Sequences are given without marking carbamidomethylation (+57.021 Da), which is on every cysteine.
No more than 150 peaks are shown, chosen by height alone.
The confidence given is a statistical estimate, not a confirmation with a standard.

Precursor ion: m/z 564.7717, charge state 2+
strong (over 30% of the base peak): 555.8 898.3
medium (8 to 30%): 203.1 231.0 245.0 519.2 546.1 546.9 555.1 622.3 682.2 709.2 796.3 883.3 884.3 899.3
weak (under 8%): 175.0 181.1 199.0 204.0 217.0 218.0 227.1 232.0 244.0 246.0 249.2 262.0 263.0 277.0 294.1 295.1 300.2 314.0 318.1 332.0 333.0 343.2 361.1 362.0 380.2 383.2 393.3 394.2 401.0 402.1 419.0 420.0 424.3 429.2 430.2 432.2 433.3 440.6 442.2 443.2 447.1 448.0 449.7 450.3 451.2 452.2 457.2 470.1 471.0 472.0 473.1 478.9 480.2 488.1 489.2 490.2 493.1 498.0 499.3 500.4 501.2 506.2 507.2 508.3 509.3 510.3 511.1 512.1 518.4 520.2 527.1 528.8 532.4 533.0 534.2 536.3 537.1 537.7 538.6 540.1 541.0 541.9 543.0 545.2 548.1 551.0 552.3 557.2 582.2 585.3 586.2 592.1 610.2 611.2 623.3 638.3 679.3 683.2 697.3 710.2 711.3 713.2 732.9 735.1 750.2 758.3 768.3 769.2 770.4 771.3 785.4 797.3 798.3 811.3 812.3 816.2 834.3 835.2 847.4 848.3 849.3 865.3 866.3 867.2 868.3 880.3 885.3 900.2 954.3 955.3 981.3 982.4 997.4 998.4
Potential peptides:
1. MVSEYSAVSR 99%
Monoisotopic mass: 1127.5281 Da | Error: +0.7 ppm | Share of listed intensity explained: 57% | Cleavages seen: 8 of 9 | Measured neutral mass: 1127.529 Da | Order taken from the database: S9-R10
Peak assignments:
a2 203.1
b2 231.0
y2-NH3 245.0
y2 262.0
b3 318.1
y3-H2O 343.2
y3 361.1
y3 M+1 362.0
a4 419.0
b4-H2O 429.2
b4-H2O M+1 430.2
y4 432.2
y4 M+1 433.3
b4 447.1
b4 M+1 448.0
y8++ 449.7
y5 519.2
y5 M+1 520.2
prec-H2O++ 555.8
b5-H2O 592.1
b5 610.2
b5 M+1 611.2
y6 682.2
y6 M+1 683.2
b6 697.3
b7-H2O 750.2
b7 768.3
b7 M+1 769.2
y7 811.3
y7 M+1 812.3
b8-H2O 849.3
b8 867.2
b8 M+1 868.3
y8-H2O 880.3
y8 898.3
y8 M+1 899.3
y9 997.4
y9 M+1 998.4

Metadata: Sample details: run type: standard; material: synthetic tryptic peptide pool. Mass spectrometer: Orbitrap Fusion ETD. Fragmentation method: CID. MS2 resolution: low (0.5 m/z tolerance). Sample: chemically synthesised peptides.